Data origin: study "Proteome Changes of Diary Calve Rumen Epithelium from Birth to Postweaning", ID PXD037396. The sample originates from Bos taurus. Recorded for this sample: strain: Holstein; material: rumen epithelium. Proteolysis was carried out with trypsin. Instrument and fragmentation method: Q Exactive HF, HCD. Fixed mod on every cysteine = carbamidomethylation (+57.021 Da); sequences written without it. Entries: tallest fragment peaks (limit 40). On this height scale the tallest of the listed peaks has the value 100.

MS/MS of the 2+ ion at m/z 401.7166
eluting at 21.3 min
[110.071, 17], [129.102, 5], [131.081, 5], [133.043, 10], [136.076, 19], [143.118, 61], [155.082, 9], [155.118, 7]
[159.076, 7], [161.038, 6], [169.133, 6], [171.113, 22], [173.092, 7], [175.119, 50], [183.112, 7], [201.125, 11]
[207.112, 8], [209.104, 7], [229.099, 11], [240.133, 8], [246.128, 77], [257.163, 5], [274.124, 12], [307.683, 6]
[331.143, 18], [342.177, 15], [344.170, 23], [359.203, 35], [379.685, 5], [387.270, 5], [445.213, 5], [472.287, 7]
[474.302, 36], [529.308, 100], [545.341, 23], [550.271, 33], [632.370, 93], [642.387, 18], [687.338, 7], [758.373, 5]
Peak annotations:
- 175.119: y1 +R
- 359.203: y3 +PS
- 472.287: y4 +I
- 529.308: y5 +G
- 642.387: y6 +L
- 274.124: b2 +CL
- 331.143: b3 +G
- 342.177: y3-NH3
- 133.043: a1
- 246.128: a2
- 143.118: internal LG-CO
- 171.113: internal LG
Best candidate: CLGIPSR
ID confidence: firm
Elemental formula: C33H59N11O10S; Calculated mass: 801.4167 Da; Backbone bonds with an ion: 5 of 6; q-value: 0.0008; Protein: Protein-glutamine gamma-glutamyltransferase E (TGM3, A6QP57); Location: 285-291; Neutral mass: 801.419 Da; Order not fixed by the main ion series: P5-S6